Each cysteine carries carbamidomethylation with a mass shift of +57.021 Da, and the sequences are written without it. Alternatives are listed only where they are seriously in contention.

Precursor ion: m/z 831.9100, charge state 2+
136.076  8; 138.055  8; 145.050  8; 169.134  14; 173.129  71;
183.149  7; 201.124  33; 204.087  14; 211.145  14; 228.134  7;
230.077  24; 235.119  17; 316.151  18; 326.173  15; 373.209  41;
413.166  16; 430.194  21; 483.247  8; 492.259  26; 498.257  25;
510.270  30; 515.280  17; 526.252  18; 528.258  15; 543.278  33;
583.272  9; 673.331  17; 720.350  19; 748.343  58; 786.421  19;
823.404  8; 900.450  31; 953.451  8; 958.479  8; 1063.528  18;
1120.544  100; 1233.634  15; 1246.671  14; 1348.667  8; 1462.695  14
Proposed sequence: SLDNLGYNLYHPLGS, high, 99%
Mods: none
Molecular formula: C75H111N19O24
Theoretical neutral mass: 1661.8049 Da
Precursor mass error: +0.3 ppm
Share of listed intensity explained: 76%
Bond coverage: 10 of 14
Protein: Plasmalemma vesicle-associated protein (PLVAP, Q9BX97)
Species: Homo sapiens
Precursor neutral mass: 1661.805 Da
Residues the ladder does not order: S1-L2, P12-S15
Assignments: 373.21 y4; 510.27 y5; 673.33 y6; 786.42 y7; 900.45 y8; 1063.53 y9; 1120.54 y10; 1233.63 y11; 1462.70 y13; 201.12 b2; 316.15 b3; 430.19 b4; 543.28 b5; 492.26 y5-H2O; 413.17 b4-NH3; 526.25 b5-NH3; 583.27 b6-NH3; 173.13 a2; 515.28 a5; 823.40 prec-NH3++; 183.15 internal-PL-CO; 211.15 internal-PL; 228.13 internal-NL; 230.08 internal-DN; 235.12 internal-HP; 528.26 internal-NLYH; 136.08 Imm-Y

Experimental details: Biological source: Homo sapiens. Fragmentation | HCD.